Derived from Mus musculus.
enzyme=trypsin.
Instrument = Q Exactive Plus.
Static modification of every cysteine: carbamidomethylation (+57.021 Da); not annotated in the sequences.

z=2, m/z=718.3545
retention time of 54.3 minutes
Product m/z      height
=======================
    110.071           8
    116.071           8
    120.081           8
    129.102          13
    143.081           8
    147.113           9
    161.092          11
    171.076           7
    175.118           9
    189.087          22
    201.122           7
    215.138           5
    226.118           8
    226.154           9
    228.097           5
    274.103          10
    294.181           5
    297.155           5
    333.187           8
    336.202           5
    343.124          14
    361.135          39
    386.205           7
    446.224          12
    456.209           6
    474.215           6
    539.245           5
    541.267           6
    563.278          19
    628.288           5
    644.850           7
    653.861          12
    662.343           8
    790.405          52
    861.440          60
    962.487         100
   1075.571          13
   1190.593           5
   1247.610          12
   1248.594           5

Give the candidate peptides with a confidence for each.
STGDITAAGVTEASR - confident, 99%

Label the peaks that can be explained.
962.487 y10
861.440 y9
790.405 y8
361.135 b4
189.087 b2
563.278 y5
343.124 b4-H2O
1075.571 y11
1247.610 y13
446.224 a5
161.092 a2
274.103 int TGD
175.118 y1
662.343 y6
333.187 y3
143.081 int AA
171.076 b2-H2O
201.122 int VT
474.215 b5
456.209 b5-H2O
215.138 int IT
228.097 b3-H2O
1190.593 y12
628.288 b7-H2O

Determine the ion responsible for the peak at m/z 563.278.
m/z 563.278 = y5; the last 5 residues (TEASR), charge 1+.

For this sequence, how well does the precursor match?
We calculate m/z 718.3548, so the error is -0.4 ppm.

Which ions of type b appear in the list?
b2, b4 and b5.

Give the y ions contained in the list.
y1, y3, y5, y6, y8, y9, y10, y11, y12 and y13.